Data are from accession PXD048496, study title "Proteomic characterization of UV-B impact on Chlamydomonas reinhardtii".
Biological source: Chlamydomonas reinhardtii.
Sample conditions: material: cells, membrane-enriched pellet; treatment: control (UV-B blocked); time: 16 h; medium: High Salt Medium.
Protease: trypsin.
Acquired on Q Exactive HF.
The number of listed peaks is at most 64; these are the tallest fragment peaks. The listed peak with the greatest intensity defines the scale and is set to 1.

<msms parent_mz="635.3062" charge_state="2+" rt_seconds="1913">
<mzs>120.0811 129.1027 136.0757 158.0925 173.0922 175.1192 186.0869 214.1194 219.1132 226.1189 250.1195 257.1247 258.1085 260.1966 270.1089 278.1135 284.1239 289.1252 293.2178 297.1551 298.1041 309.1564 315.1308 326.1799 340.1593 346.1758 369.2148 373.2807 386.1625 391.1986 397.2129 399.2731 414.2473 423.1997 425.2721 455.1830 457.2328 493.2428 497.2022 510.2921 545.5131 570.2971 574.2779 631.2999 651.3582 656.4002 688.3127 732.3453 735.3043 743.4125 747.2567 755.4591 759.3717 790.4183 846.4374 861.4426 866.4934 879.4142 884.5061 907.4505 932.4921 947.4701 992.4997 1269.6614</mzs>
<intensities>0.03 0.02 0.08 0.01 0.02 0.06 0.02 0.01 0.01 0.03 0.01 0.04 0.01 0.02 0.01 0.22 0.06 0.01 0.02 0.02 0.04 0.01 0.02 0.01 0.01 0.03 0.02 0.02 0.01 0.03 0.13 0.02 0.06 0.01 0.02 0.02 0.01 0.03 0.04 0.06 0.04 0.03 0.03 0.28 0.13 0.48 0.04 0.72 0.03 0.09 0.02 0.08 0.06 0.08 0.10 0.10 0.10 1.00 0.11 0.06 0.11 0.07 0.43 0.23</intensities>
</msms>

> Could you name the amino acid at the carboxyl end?
Arginine (R).

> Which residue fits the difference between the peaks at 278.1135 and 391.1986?
Here the gap is 113.0851, a match for leucine or isoleucine (L/I) with its residue mass of 113.0841.

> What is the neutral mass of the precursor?
The neutral mass is 1268.598 Da, from (m/z − 1.00728) × 2.

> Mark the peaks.
y1 (175.1192); y4 (414.2473); y5 (574.2779); y6 (631.2999); y7 (732.3453); y8 (879.4142); y9 (992.4997); b2 (278.1135); b3 (391.1986); y1-NH3 (158.0925); a2 (250.1195); Imm-F (120.0811); Imm-Y (136.0757)

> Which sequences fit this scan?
{"YNLFTGC[+57.0215]PAAR": 0.99}

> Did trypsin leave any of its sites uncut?
No missed sites.

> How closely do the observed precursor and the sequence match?
Error in ppm: +0.5 (calculated m/z 635.3059).

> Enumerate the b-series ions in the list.
b2 and b3.

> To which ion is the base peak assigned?
That peak, m/z 879.4142, is y8: the last 8 residues (FTGCPAAR), charge 1+.